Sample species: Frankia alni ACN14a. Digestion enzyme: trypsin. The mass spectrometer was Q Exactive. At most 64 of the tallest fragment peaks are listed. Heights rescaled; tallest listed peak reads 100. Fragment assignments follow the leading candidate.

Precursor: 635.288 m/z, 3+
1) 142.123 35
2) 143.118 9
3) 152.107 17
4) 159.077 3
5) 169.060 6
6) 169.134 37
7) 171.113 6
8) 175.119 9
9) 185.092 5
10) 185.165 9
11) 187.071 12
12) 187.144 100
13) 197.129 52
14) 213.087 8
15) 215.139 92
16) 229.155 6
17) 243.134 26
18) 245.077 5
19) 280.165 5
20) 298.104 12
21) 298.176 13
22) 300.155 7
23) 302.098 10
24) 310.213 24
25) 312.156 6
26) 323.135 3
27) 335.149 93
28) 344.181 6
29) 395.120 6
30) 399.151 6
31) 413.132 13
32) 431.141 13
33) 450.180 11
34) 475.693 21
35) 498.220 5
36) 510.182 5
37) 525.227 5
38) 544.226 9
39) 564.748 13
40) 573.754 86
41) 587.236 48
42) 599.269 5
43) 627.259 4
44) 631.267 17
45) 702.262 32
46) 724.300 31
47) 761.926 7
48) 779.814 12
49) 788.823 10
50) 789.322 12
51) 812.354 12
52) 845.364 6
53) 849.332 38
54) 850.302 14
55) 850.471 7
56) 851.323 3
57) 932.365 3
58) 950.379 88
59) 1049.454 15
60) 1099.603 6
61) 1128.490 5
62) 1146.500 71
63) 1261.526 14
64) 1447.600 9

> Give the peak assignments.
  159.077 int. EG-CO
  169.060 int. EG-H2O
  175.119 y1
  185.092 int. DP-CO
  187.071 int. EG
  187.144 a2
  197.129 b2-H2O
  213.087 int. DP
  215.139 b2
  243.134 int. LE
  245.077 int. ED
  280.165 int. PVT-H2O
  298.176 int. PVT
  300.155 int. LEG
  302.098 int. GED
  310.213 b3-H2O
  312.156 int. DPV
  335.149 y2
  344.181 int. TLE
  399.151 int. GEDP
  431.141 int. EGED
  450.180 y3
  475.693 y7 2+
  525.227 y8 2+
  564.748 y9-H2O 2+
  573.754 y9 2+
  587.236 y4
  631.267 y10 2+
  702.262 y5
  724.300 y12 2+
  779.814 y13-H2O 2+
  788.823 y13 2+
  789.322 y13 2+ M+1
  845.364 y14 2+
  849.332 y6
  932.365 y7-H2O
  950.379 y7
  1049.454 y8
  1128.490 y9-H2O
  1146.500 y9
  1261.526 y10
  1447.600 y12

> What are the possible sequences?
LTLEGEDPVTFDHDC(cam)R
Confidence: firm
Next best: n/a

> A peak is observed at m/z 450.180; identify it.
The peak at m/z 450.180 is assigned to y3, which represents the last 3 residues (DCR), charge 1+.

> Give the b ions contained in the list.
b2.

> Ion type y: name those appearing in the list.
y1, y2, y3, y4, y5, y6, y7, y8, y9, y10, y12, y13 and y14.